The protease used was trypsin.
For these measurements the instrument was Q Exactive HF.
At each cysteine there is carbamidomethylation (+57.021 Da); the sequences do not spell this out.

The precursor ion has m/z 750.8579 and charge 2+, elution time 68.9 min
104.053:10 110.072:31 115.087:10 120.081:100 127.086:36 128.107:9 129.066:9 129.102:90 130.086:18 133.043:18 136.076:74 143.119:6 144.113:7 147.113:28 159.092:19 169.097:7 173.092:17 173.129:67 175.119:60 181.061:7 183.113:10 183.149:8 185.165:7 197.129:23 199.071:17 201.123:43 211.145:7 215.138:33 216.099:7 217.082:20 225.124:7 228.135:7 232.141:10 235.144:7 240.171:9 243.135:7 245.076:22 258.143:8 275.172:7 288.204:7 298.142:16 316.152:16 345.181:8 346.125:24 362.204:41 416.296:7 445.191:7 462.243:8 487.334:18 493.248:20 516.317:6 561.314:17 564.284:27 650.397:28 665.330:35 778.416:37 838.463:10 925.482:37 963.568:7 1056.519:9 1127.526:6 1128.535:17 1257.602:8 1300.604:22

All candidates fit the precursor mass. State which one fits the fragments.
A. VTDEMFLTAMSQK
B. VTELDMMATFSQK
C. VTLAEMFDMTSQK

Option: A; peptide: VTDEMFLTAMSQK.

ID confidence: almost certain
Fragment matches: 147.113 [y1] | 275.172 [y2] | 362.204 [y3] | 493.248 [y4] | 564.284 [y5] | 665.330 [y6] | 778.416 [y7] | 925.482 [y8] | 1056.519 [y9] | 1300.604 [y11] | 201.123 [b2] | 316.152 [b3] | 445.191 [b4] | 129.102 [y1-H2O] | 130.086 [y1-NH3] | 258.143 [y2-NH3] | 345.181 [y3-NH3] | 183.113 [b2-H2O] | 298.142 [b3-H2O] | 173.129 [a2] | 173.092 [TA internal] | 197.129 [LT-H2O internal] | 199.071 [TD-H2O internal] | 215.138 [LT internal] | 216.099 [SQ internal] | 217.082 [TD internal] | 245.076 [DE internal] | 346.125 [TDE internal] | 104.053 [imm(M)] | 120.081 [imm(F)]